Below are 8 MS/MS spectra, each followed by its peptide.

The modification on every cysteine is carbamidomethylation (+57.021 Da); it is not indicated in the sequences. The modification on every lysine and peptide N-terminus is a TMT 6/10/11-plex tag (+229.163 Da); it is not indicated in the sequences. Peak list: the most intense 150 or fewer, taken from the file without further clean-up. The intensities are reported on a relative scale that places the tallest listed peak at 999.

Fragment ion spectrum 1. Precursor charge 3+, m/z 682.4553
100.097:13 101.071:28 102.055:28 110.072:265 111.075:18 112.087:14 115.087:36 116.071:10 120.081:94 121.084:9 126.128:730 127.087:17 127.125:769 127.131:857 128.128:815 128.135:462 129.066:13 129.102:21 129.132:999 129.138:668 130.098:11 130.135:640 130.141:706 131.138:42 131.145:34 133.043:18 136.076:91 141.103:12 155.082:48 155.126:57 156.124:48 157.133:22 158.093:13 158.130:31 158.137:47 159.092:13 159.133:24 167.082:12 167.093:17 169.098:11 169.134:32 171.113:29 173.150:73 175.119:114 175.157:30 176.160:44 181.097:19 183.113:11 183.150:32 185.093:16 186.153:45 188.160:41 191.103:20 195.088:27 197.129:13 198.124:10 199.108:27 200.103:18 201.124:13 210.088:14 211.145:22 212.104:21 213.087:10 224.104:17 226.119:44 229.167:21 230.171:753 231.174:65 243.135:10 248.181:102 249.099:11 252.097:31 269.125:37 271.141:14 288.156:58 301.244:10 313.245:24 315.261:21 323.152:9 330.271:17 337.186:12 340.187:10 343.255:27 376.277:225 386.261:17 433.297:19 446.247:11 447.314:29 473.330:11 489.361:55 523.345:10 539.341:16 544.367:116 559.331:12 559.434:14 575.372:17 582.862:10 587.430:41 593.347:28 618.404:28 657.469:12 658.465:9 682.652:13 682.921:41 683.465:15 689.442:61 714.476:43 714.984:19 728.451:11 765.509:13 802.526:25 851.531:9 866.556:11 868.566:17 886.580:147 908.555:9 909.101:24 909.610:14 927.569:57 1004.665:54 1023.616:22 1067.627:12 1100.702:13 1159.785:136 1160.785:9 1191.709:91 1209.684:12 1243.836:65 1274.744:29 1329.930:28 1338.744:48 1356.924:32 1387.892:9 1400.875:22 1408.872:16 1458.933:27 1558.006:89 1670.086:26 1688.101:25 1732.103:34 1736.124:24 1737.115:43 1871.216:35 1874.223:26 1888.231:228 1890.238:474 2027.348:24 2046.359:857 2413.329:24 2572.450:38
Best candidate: KALDKIAEIK (almost certain)
Labelled peaks:
  102.055 E immonium
  126.128 reporter ion
  127.125 reporter ion
  127.131 reporter ion
  128.128 reporter ion
  128.135 reporter ion
  129.132 reporter ion
  129.138 reporter ion
  130.135 reporter ion
  130.141 reporter ion
  131.138 reporter ion
  131.145 reporter ion
  230.171 whole tag
  231.174 whole tag+i
  376.277 y1
  489.361 y2
  559.434 a1
  587.430 b1
  618.404 y3
  689.442 y4
  714.476 b7^2
  714.984 b7^2+i
  802.526 y5
  868.566 b4-H2O
  886.580 b4
  1159.785 y6
  1160.785 y6+i
  1243.836 b5
  1356.924 b6
  1387.892 y8
  1458.933 y9
  1670.086 b9

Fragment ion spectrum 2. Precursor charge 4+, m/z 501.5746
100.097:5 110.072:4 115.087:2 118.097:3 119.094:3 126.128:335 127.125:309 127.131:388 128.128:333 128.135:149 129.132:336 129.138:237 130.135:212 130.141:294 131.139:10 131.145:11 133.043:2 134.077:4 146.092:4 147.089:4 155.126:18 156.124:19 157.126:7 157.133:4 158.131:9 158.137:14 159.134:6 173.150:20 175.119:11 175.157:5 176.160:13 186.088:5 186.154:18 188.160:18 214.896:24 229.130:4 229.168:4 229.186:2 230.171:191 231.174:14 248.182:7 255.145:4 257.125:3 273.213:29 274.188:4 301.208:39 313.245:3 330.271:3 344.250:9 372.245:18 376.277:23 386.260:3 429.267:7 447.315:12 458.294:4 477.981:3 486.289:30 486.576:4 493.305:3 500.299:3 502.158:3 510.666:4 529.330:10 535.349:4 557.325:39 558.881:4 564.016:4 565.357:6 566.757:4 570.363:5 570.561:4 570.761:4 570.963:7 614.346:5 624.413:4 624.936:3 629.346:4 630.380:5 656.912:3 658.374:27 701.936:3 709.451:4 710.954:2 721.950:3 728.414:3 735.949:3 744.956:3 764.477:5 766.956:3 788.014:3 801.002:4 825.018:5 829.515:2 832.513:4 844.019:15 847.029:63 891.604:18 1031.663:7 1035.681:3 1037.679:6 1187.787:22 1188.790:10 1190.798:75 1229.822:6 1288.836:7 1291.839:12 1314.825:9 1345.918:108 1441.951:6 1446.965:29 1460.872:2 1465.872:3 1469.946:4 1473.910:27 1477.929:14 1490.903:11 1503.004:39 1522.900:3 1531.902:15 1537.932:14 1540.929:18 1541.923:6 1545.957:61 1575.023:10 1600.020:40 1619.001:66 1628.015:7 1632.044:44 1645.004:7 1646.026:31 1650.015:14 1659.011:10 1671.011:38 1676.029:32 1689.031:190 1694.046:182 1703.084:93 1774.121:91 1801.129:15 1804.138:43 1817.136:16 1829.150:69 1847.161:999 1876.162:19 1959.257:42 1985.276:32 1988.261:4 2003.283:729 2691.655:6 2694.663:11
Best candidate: AAGGATPKKSAK (highly likely)
Labelled peaks:
  126.128 reporter ion
  127.125 reporter ion
  127.131 reporter ion
  128.128 reporter ion
  128.135 reporter ion
  129.132 reporter ion
  129.138 reporter ion
  130.135 reporter ion
  130.141 reporter ion
  131.139 reporter ion
  131.145 reporter ion
  230.171 whole tag
  231.174 whole tag+i
  273.213 a1
  301.208 b1
  344.250 a2
  372.245 b2
  376.277 y1
  429.267 b3
  447.315 y2
  458.294 a4
  486.289 b4
  529.330 a5
  557.325 b5
  624.936 y5^2
  630.380 a6
  658.374 b6
  788.014 y9^2
  891.604 y4
  1345.918 y6
  1441.951 a9
  1446.965 y7
  1469.946 b9
  1575.023 y9
  1600.020 a11
  1628.015 b11
  1632.044 y10
  1703.084 y11
  2003.283 prec

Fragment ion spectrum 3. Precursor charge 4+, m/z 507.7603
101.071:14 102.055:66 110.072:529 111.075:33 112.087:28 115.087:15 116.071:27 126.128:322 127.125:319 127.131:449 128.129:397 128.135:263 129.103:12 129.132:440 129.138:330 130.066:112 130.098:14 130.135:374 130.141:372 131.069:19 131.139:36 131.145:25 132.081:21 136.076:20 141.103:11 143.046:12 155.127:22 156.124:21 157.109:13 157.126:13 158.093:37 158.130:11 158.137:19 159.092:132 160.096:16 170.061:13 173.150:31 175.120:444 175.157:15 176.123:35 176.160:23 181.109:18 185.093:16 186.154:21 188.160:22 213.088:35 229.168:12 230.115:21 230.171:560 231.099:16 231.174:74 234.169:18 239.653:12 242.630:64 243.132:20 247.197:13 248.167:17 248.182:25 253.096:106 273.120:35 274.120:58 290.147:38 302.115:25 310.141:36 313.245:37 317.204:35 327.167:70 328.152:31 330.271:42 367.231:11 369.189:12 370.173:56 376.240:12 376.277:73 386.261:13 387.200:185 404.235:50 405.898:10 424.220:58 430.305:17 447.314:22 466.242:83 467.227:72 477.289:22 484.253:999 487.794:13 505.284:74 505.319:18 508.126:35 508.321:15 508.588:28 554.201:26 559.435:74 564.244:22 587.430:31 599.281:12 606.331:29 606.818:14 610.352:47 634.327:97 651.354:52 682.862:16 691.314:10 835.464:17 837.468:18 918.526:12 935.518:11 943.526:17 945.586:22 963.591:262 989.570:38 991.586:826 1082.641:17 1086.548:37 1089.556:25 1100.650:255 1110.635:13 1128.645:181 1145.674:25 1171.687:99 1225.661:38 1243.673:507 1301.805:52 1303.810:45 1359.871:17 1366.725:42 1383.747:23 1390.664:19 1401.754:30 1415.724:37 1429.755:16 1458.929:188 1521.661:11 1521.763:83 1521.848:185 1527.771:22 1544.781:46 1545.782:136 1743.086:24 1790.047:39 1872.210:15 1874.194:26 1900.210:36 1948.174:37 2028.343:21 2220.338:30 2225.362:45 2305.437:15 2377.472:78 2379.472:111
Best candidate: SSTEKHDWDPPDR (almost certain)
Labelled peaks:
  102.055 E immonium
  110.072 H immonium
  111.075 H immonium+i
  112.087 R-NH3 immonium
  126.128 reporter ion
  127.125 reporter ion
  127.131 reporter ion
  128.129 reporter ion
  128.135 reporter ion
  129.132 reporter ion
  129.138 reporter ion
  130.135 reporter ion
  130.141 reporter ion
  131.139 reporter ion
  131.145 reporter ion
  157.109 y1-H2O
  158.093 y1-NH3
  159.092 W immonium
  160.096 W immonium+i
  175.120 y1
  176.123 y1+i
  185.093 internal DP-CO
  213.088 internal DP
  230.171 whole tag
  231.099 internal TE
  231.174 whole tag+i
  242.630 y4^2
  243.132 y4^2+i
  253.096 internal HD
  273.120 y2-NH3
  274.120 internal DW-CO
  290.147 y2
  302.115 internal DW
  310.141 internal DPP
  317.204 b1
  369.189 y3-H2O
  370.173 y3-NH3
  376.240 a2
  387.200 y3
  404.235 b2
  466.242 y4-H2O
  467.227 y4-NH3
  477.289 a3
  484.253 y4
  505.284 b3
  554.201 internal HDWD
  599.281 y5
  606.331 a4
  610.352 internal KHD
  634.327 b4
  963.591 a5
  991.586 b5
  1100.650 a6
  1110.635 b6-H2O
  1128.645 b6
  1225.661 b7-H2O
  1243.673 b7
  1401.754 a8
  1429.755 b8
  1544.781 b9

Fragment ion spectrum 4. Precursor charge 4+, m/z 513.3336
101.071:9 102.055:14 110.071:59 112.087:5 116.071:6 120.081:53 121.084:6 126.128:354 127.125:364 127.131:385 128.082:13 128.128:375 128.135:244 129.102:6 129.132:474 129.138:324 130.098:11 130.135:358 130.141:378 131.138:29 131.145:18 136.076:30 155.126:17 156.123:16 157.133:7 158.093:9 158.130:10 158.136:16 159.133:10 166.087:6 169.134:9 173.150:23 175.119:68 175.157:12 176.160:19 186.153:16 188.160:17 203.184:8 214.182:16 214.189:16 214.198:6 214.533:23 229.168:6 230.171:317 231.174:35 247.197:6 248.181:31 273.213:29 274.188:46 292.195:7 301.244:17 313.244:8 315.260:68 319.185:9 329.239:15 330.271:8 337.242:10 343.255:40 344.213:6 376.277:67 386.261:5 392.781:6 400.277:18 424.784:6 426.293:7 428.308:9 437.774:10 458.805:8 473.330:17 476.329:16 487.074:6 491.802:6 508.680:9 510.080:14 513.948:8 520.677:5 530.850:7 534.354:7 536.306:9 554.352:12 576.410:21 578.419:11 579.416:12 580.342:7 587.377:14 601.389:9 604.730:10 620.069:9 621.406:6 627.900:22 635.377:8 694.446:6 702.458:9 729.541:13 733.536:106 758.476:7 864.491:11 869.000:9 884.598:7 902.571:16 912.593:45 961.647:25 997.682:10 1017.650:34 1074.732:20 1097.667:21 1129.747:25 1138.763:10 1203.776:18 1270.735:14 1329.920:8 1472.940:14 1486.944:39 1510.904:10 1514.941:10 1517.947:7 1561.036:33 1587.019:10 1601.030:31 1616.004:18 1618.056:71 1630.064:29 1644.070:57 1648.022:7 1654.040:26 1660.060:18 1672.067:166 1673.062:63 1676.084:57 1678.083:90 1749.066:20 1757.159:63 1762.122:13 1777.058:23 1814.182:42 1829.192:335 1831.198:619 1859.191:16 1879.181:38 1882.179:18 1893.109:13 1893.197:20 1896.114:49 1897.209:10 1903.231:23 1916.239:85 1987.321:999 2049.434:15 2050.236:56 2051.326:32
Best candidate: LM(+15.99)KEILDKK (highly likely)
Labelled peaks:
  102.055 E immonium
  126.128 reporter ion
  127.125 reporter ion
  127.131 reporter ion
  128.128 reporter ion
  128.135 reporter ion
  129.132 reporter ion
  129.138 reporter ion
  130.135 reporter ion
  130.141 reporter ion
  131.138 reporter ion
  131.145 reporter ion
  230.171 whole tag
  231.174 whole tag+i
  315.260 a1
  343.255 b1
  376.277 y1
  424.784 y3^2
  426.293 b2-CH4SO
  733.536 y2
  912.593 b4-CH4SO
  961.647 y4
  1074.732 y5
  1138.763 b6-CH4SO
  1203.776 y6
  1561.036 y7
  1644.070 y8-CH4SO

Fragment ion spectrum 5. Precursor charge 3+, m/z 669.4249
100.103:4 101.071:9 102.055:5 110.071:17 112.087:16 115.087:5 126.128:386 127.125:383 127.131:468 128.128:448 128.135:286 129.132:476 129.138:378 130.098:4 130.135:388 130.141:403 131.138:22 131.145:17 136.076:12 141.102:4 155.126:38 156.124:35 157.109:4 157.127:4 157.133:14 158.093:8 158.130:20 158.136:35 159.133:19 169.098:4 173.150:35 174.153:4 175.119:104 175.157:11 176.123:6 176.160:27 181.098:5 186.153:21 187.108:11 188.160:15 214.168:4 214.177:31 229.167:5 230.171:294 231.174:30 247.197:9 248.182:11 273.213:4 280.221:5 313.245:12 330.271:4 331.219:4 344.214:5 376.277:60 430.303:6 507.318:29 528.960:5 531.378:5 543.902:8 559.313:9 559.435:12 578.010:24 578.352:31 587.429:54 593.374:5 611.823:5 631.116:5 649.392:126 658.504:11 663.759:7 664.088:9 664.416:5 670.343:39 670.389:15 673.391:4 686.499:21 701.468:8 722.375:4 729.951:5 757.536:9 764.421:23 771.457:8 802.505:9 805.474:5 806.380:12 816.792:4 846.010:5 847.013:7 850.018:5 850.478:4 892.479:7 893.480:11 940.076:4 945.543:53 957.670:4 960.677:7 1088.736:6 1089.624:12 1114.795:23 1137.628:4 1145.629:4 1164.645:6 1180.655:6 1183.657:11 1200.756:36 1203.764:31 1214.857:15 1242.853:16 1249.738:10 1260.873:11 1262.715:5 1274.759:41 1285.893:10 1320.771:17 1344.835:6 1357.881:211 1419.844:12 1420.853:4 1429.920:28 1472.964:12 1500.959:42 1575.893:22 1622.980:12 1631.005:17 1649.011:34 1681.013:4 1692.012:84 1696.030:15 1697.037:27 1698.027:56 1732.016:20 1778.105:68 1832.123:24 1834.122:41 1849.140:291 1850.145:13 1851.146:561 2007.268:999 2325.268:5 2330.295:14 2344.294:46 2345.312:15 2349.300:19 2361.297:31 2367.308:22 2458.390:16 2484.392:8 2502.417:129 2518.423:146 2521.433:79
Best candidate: KVAKQDAAMK (highly likely)
Labelled peaks:
  101.071 Q immonium
  126.128 reporter ion
  127.125 reporter ion
  127.131 reporter ion
  128.128 reporter ion
  128.135 reporter ion
  129.132 reporter ion
  129.138 reporter ion
  130.135 reporter ion
  130.141 reporter ion
  131.138 reporter ion
  131.145 reporter ion
  230.171 whole tag
  231.174 whole tag+i
  376.277 y1
  507.318 y2
  559.435 a1
  578.352 y3
  587.429 b1
  649.392 y4
  658.504 a2
  686.499 b2
  757.536 b3
  764.421 y5
  892.479 y6
  1114.795 b4
  1214.857 a5
  1242.853 b5
  1249.738 y7
  1320.771 y8
  1357.881 b6
  1419.844 y9
  1420.853 y9+i
  1631.005 b9

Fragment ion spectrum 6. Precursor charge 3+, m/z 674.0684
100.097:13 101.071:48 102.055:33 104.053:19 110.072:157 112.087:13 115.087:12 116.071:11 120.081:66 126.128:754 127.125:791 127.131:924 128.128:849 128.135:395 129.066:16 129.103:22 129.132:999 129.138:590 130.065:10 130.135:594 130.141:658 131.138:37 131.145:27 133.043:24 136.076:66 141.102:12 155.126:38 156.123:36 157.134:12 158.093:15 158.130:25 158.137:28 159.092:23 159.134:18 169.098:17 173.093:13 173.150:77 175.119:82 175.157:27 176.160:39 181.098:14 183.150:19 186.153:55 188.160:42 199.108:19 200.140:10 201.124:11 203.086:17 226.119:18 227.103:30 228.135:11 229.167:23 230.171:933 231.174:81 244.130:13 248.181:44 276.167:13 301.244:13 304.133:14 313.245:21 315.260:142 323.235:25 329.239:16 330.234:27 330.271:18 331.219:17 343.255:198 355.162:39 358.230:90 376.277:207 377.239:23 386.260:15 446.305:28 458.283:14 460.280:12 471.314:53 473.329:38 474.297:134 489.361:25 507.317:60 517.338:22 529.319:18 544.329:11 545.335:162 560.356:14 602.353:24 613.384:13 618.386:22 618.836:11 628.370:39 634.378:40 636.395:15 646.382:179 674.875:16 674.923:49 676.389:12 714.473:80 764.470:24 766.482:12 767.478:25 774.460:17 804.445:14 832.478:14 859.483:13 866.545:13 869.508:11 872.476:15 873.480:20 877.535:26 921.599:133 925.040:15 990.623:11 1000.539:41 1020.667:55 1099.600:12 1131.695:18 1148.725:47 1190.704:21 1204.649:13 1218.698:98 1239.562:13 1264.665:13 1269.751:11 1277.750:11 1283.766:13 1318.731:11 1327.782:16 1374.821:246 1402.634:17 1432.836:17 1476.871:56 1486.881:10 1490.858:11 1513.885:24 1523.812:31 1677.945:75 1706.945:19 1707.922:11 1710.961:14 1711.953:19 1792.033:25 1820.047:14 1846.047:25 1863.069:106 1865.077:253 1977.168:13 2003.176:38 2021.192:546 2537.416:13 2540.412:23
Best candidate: IMATPEQVGKMK (almost certain)
Labelled peaks:
  101.071 Q immonium
  102.055 E immonium
  104.053 M immonium
  126.128 reporter ion
  127.125 reporter ion
  127.131 reporter ion
  128.128 reporter ion
  128.135 reporter ion
  129.132 reporter ion
  129.138 reporter ion
  130.135 reporter ion
  130.141 reporter ion
  131.138 reporter ion
  131.145 reporter ion
  230.171 whole tag
  231.174 whole tag+i
  304.133 internal MAT
  315.260 a1
  343.255 b1
  355.162 internal PEQ
  376.277 y1
  446.305 a2
  474.297 b2
  507.317 y2
  517.338 a3
  545.335 b3
  618.386 a4
  628.370 b4-H2O
  646.382 b4
  872.476 b6
  921.599 y4
  1000.539 b7
  1020.667 y5
  1099.600 b8
  1131.695 y6-NH3
  1148.725 y6
  1374.821 y8
  1513.885 b10
  1677.945 y11

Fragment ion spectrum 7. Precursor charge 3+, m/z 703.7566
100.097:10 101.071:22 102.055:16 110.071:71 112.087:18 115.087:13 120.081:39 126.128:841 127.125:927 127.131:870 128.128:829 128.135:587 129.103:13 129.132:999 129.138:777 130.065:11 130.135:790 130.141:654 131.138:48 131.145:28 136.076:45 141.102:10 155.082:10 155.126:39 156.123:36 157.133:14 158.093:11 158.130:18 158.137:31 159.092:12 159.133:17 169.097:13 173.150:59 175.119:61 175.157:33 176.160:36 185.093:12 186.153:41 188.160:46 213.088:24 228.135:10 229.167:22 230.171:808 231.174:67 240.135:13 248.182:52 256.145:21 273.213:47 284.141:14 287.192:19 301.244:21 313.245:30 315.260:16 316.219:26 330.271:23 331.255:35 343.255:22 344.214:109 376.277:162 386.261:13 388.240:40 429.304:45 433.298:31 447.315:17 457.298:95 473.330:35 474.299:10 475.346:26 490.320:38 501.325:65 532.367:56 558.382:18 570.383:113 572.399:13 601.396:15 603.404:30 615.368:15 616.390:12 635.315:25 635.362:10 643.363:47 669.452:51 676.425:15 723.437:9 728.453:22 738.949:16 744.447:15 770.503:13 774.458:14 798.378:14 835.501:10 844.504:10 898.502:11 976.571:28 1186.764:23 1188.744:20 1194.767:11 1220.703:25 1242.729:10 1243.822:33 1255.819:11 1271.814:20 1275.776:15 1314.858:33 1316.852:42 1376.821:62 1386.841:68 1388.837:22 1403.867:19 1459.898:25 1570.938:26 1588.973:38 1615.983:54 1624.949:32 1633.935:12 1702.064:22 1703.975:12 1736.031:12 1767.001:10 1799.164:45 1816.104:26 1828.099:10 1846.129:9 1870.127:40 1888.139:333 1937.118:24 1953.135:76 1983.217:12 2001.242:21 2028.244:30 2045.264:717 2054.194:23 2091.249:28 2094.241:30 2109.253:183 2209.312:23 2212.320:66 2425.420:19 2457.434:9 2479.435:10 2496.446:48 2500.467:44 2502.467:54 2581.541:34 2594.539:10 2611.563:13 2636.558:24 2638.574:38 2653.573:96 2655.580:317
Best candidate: NLLVTSGKDTM(+15.99)VK (highly likely)
Labelled peaks:
  126.128 reporter ion
  127.125 reporter ion
  127.131 reporter ion
  128.128 reporter ion
  128.135 reporter ion
  129.132 reporter ion
  129.138 reporter ion
  130.135 reporter ion
  130.141 reporter ion
  131.138 reporter ion
  131.145 reporter ion
  230.171 whole tag
  231.174 whole tag+i
  316.219 a1
  344.214 b1
  376.277 y1
  429.304 a2
  457.298 b2
  475.346 y2
  558.382 y3-CH4SO
  570.383 b3
  669.452 b4
  723.437 y4
  744.447 b10^2
  770.503 b5
  774.458 y5-CH4SO
  1188.744 y7-CH4SO
  1243.822 a8
  1271.814 b8
  1275.776 y8-CH4SO
  1376.821 y9-CH4SO
  1386.841 b9
  1588.973 y11-CH4SO
  1702.064 y12-CH4SO
  2109.253 prec

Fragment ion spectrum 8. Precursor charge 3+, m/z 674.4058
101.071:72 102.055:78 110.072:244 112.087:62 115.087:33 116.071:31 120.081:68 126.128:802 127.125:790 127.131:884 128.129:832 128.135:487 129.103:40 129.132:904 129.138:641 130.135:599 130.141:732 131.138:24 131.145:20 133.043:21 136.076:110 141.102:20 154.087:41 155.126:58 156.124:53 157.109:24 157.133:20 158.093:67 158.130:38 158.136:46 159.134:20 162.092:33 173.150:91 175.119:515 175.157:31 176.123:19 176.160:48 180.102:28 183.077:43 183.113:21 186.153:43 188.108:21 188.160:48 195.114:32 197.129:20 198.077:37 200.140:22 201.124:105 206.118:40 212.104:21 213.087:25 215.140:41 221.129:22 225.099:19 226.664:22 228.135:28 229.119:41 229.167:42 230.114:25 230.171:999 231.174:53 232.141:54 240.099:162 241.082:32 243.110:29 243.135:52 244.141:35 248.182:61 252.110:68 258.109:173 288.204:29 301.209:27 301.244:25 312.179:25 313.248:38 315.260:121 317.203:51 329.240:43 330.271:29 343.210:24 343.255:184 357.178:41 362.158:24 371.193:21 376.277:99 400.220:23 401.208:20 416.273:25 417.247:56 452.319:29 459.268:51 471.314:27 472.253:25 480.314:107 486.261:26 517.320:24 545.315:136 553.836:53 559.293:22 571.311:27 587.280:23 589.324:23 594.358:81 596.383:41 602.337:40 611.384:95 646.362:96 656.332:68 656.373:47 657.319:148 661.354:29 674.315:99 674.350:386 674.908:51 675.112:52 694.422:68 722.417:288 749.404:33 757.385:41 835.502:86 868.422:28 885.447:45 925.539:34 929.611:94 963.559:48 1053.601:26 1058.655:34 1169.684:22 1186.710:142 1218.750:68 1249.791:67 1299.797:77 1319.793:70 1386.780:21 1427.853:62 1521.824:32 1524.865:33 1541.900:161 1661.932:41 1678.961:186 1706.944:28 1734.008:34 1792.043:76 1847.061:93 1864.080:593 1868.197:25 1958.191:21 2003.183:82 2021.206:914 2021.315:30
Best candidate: LHNQLQELKGNIR (almost certain)
Labelled peaks:
  101.071 Q immonium
  102.055 E immonium
  110.072 H immonium
  112.087 R-NH3 immonium
  126.128 reporter ion
  127.125 reporter ion
  127.131 reporter ion
  128.129 reporter ion
  128.135 reporter ion
  129.132 reporter ion
  129.138 reporter ion
  130.135 reporter ion
  130.141 reporter ion
  131.138 reporter ion
  131.145 reporter ion
  157.109 y1-H2O
  158.093 y1-NH3
  175.119 y1
  176.123 y1+i
  230.171 whole tag
  231.174 whole tag+i
  288.204 y2
  315.260 a1
  343.255 b1
  371.193 internal LQE
  452.319 a2
  459.268 y4
  480.314 b2
  594.358 b3
  694.422 a4
  722.417 b4
  835.502 b5
  929.611 y6
  963.559 b6
  1058.655 y7
  1169.684 y8-NH3
  1186.710 y8
  1299.797 y9
  1427.853 y10
  1524.865 y11-NH3
  1541.900 y11
  1661.932 y12-NH3
  1678.961 y12
  1734.008 b11
  2021.206 prec

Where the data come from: Species: Homo sapiens. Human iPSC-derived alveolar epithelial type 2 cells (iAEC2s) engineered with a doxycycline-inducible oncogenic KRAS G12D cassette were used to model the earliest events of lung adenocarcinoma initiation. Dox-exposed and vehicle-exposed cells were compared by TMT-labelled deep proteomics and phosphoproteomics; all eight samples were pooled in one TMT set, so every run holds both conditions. enzyme=trypsin. Spectrometer: Q Exactive HF-X. Processing: isotope clusters collapsed and converted to charge 1; other peaks left as measured.